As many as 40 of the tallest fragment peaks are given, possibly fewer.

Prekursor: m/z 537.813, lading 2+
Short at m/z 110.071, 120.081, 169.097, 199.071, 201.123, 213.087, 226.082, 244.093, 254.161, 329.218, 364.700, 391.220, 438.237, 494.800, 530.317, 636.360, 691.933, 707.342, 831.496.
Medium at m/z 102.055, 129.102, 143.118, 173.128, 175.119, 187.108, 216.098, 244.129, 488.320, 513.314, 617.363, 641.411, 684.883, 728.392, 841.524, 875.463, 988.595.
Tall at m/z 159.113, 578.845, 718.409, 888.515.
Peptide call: SVGITETVLR
Estimated confidence: near certain, 99%
Other contenders: n/a
PTMs: none
Formula: C46H83N13O16
Theoretical neutral mass: 1073.6081 Da
Matched intensity: 57%
From protein: RNA methyltransferase, TrmH family, group 3 (Amuc_1080, B2UR21)
Residues: 81-90
Observed mass: 1073.611 Da
Residues whose order the peaks leave open: S1-V2, T7-L9
Annotated peaks: 102.06: immonium E, 159.11: a2, 169.10: b2-H2O, 173.13: int. TV-CO, 175.12: y1, 187.11: b2, 201.12: int. TV, 244.13: b3, 488.32: y4, 617.36: y5, 718.41: y6, 831.50: y7, 888.52: y8
Apparently also in the isolation window: NEPDPAFSLKPVAAR [z=3] - 244.09: b2, 513.31: y5, 641.41: y6, 841.52: y8, 988.60: y9

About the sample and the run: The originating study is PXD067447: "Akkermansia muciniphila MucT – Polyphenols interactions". The origin of the sample is Akkermansia muciniphila ATCC BAA-835. Experimental condition: strain: MucT (ATCC BAA-835); material: cells; medium: basal medium; treatment: vehicle control; time: 12 h. Digest: trypsin. Fragmentation was carried out by HCD, with Orbitrap Exploris 480 as the instrument.